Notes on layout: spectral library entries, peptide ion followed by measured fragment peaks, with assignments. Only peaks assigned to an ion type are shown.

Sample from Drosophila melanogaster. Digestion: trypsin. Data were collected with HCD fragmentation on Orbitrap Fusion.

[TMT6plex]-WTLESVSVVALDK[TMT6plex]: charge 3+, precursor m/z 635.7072
<pre>
1. x 1131.622; i 8; annotation b8
2. x 1113.612; i 18; annotation b8-H2O
3. x 1032.554; i 42; annotation b7
4. x 1014.544; i 100; annotation b7-H2O
5. x 960.591; i 7; annotation y7
6. x 945.523; i 20; annotation b6
7. x 927.512; i 10; annotation b6-H2O
8. x 917.528; i 5; annotation a6
9. x 873.559; i 5; annotation y6
10. x 846.454; i 65; annotation b5
11. x 828.444; i 43; annotation b5-H2O
12. x 818.460; i 4; annotation a5
13. x 774.491; i 42; annotation y5
14. x 759.422; i 92; annotation b4
15. x 731.428; i 5; annotation a4
16. x 675.422; i 94; annotation y4
17. x 630.380; i 39; annotation b3
18. x 604.385; i 82; annotation y3
19. x 517.298; i 18; annotation b2
20. x 491.302; i 96; annotation y2
21. x 416.248; i 9; annotation b1
22. x 376.275; i 85; annotation y1
23. x 286.175; i 4; annotation internal-VSV
24. x 230.170; i 28; annotation whole tag
25. x 187.107; i 9; annotation internal-SV
26. x 171.113; i 5; annotation internal-VA
27. x 169.097; i 7; annotation internal-SV-H2O
28. x 159.113; i 13; annotation internal-SV-CO
</pre>
Certainty: very strong, 99%